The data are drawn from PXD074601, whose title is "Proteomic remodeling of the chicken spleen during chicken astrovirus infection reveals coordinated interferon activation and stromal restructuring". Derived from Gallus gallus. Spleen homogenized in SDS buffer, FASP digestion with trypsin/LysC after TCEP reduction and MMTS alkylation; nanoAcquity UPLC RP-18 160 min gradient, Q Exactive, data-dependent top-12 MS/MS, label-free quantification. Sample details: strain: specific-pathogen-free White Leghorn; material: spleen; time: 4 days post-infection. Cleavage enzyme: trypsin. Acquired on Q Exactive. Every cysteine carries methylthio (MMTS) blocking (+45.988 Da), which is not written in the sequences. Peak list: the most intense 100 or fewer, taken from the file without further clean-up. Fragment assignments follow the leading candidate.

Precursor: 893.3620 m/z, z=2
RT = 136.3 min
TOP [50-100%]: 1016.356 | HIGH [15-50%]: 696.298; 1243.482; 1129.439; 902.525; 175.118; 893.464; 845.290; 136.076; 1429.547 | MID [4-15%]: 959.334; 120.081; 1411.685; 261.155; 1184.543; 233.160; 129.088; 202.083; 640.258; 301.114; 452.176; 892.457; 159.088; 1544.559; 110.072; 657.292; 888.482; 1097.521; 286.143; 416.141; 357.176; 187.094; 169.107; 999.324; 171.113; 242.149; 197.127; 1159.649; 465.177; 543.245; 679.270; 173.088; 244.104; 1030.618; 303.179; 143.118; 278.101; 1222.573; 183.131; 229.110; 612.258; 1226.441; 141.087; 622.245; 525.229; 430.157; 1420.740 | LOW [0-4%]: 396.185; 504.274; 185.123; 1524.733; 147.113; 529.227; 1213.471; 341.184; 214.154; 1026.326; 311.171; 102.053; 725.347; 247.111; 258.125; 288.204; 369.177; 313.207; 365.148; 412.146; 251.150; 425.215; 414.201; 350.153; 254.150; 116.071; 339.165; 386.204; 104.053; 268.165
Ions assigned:
- immonium F, 120.081
- internal GL-CO, 143.118
- internal GL, 171.113
- y1, 175.118
- a3, 214.154
- b3, 242.149
- internal GEN, 301.114
- y2, 303.179
- b4-H2O, 339.165
- b4, 357.176
- a5, 386.204
- b5-H2O, 396.185
- b5, 414.201
- internal DGEN, 416.141
- y3, 452.176
- b6-H2O, 525.229
- b6, 543.245
- y10 2+, 622.245
- b7-NH3, 640.258
- b7, 657.292
- y5-NH3, 679.270
- y5, 696.298
- y6, 845.290
- y7, 959.334
- y8-NH3, 999.324
- y8, 1016.356
- y9, 1129.439
- y10-NH3, 1226.441
- y10, 1243.482
- y12, 1429.547
- y13, 1544.559
Top candidate: AGLDGENIGNCPFCQR, high
Modified residues: only the fixed ones
Calculated mass: 1784.7103 Da
Mass error: -0.5 ppm
Bond coverage: 12 of 15